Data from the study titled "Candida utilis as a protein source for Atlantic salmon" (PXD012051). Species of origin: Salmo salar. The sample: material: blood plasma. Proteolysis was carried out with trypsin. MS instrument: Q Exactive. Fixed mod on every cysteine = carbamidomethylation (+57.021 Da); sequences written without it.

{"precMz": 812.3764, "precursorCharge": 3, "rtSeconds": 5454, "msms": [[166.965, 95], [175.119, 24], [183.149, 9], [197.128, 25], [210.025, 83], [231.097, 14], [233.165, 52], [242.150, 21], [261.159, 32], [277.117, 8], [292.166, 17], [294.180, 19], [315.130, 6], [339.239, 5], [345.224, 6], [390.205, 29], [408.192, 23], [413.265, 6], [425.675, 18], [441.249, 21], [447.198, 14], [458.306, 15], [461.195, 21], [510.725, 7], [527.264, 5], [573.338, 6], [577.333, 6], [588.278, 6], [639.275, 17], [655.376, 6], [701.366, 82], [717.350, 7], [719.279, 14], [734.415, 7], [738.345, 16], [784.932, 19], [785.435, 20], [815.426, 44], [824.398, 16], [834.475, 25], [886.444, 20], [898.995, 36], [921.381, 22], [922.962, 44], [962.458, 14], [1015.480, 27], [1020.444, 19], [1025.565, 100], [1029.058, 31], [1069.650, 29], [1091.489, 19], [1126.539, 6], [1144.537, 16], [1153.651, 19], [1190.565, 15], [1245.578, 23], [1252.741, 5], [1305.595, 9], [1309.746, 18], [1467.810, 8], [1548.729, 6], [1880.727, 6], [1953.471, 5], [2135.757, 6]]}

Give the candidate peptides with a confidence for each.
{"CKGLEM(+15.99)DAVAVTEEGQPYFFK": 0.99}

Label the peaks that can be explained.
294.18	y2
441.25	y3
701.37	y5
886.44	y7
1015.48	y8
1144.54	y9
1245.58	y10
588.28	b5
425.68	b7++
921.38	b8
461.20	b8++
1020.44	b9
510.73	b9++
1091.49	b10
1190.57	b11
1126.54	y9-H2O
242.15	AVA internal
315.13	EGQ internal
408.19	PYF internal